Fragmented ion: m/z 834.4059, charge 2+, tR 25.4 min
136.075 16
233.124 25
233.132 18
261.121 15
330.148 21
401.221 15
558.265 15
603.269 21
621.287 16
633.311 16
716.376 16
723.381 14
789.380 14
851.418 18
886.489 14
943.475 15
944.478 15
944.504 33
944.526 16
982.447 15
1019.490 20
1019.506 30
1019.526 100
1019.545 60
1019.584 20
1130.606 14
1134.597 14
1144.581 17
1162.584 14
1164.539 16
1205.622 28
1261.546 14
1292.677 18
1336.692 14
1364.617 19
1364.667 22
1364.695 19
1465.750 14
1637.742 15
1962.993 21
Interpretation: SDPYSVPARDYLIDG
Match confidence: probable, 90%
Mods: none
Elemental formula: C74H110N18O26
Theoretical neutral mass: 1666.7839 Da
Precursor error: +8.0 ppm
Matched intensity: 15%
Cleavages seen: 5 of 14
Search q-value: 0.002
Taxon: Homo sapiens
Neutral mass: 1666.797 Da
Order not fixed by the main ion series: S1-D2, P3-Y4, S5-V6, P7-A8, R9-L12, I13-G15
What each peak is:
136.075 16 imm Y
233.124 25 unassigned
233.132 18 unassigned
261.121 15 unassigned
330.148 21 unassigned
401.221 15 unassigned
558.265 15 unassigned
603.269 21 unassigned
621.287 16 unassigned
633.311 16 unassigned
716.376 16 unassigned
723.381 14 unassigned
789.380 14 unassigned
851.418 18 y(7)
886.489 14 unassigned
943.475 15 unassigned
944.478 15 unassigned
944.504 33 unassigned
944.526 16 unassigned
982.447 15 unassigned
1019.490 20 unassigned
1019.506 30 y(9)
1019.526 100 unassigned
1019.545 60 unassigned
1019.584 20 unassigned
1130.606 14 unassigned
1134.597 14 unassigned
1144.581 17 unassigned
1162.584 14 unassigned
1164.539 16 unassigned
1205.622 28 y(11)
1261.546 14 unassigned
1292.677 18 unassigned
1336.692 14 unassigned
1364.617 19 unassigned
1364.667 22 b(12)
1364.695 19 unassigned
1465.750 14 y(13)
1637.742 15 unassigned
1962.993 21 unassigned

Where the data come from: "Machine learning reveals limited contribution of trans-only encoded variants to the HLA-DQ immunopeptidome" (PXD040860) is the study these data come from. Organism: Homo sapiens. Conditions of this sample: run type: fraction series; strain: IHW09063; material: HLA-homozygous B lymphoblastoid cells; medium: RPMI with 15% fetal bovine serum and sodium pyruvate; extract: HLA-DQ-bound peptides (SPVL3 antibody affinity eluate); fraction: RP-HPLC fraction 22. The peptides were not produced by a protease digestion step. Mass spectrometer: TripleTOF 5600.